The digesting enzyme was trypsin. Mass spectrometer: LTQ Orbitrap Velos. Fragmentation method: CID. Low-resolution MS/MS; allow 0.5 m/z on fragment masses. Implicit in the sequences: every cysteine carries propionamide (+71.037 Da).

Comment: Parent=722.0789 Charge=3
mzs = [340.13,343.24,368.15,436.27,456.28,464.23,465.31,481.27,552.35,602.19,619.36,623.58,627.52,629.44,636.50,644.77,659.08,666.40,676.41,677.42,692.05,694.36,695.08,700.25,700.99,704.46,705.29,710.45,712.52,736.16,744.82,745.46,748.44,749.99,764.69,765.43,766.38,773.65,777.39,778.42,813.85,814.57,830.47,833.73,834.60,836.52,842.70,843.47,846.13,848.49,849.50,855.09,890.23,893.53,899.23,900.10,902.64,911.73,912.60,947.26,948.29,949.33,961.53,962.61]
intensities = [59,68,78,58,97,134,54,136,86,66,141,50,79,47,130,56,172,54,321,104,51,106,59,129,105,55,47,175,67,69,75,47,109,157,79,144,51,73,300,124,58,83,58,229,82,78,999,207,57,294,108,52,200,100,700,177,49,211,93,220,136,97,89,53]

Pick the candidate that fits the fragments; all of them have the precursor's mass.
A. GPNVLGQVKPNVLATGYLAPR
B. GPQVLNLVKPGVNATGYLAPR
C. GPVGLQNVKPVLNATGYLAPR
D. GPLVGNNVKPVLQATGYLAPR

(A)

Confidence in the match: 0.99
Fragment annotation: 343.24 y3, 456.28 y4, 619.36 y5, 676.41 y6, 777.39 y7, 848.49 y8, 961.53 y9, 636.50 y12++, 749.99 y14++, 842.70 y16++, 899.23 y17++, 368.15 b4, 481.27 b5, 666.40 b7, 765.43 b8, 893.53 b9, 659.08 b13++, 694.36 b14++, 773.65 b16++, 855.09 b17++, 911.73 b18++, 947.26 b19++, 830.47 y8-H2O, 464.23 b5-NH3, 748.44 b8-NH3, 465.31 b5-NH3 M+1, 677.42 y6 M+1, 766.38 b8 M+1, 778.42 y7 M+1, 849.50 y8 M+1, 962.61 y9 M+1